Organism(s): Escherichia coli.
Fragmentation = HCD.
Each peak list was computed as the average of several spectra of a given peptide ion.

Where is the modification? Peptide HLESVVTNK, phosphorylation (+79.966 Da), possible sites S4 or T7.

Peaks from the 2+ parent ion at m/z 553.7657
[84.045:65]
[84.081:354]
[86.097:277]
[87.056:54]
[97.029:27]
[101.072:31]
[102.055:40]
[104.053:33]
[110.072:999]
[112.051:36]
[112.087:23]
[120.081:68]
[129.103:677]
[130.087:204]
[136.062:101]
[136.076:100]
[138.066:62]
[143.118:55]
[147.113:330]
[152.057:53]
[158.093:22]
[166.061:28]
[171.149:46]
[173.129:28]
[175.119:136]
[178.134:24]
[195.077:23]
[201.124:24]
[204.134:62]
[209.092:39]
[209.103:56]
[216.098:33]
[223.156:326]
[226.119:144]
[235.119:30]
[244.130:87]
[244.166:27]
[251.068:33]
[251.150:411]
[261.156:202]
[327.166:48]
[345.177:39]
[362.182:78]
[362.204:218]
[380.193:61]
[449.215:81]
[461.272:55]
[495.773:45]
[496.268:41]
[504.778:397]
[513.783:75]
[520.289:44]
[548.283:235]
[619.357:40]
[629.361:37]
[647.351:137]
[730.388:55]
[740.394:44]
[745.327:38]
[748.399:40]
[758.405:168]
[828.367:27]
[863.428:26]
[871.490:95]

The answer is S4, corresponding to HLES(ph)VVTNK. For y3 at 362.204, y4 at 461.272 and b6 at 745.327, S4 gives a match and placement on T7 gives none.

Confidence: confident
Peak identities:
m/z 147.11: y1
m/z 261.16: y2
m/z 362.20: y3
m/z 461.27: y4
m/z 251.15: b2
m/z 380.19: b3
m/z 745.33: b6
m/z 129.10: y1-18
m/z 130.09: y1-17
m/z 244.13: y2-17
m/z 345.18: y3-17
m/z 629.36: y6-98
m/z 758.41: y7-98
m/z 871.49: y8-98
m/z 362.18: b3-18
m/z 449.22: b4-98
m/z 548.28: b5-98
m/z 647.35: b6-98
m/z 748.40: b7-98
m/z 828.37: b7-18
m/z 223.16: a2
m/z 504.78: prec-98^2
m/z 173.13: internal-VT-28
m/z 201.12: internal-VT
m/z 216.10: internal-TN
m/z 84.05: Imm-E-18
m/z 84.08: Imm-K-17
m/z 86.10: Imm-L/I
m/z 87.06: Imm-N
m/z 102.06: Imm-E
m/z 110.07: Imm-H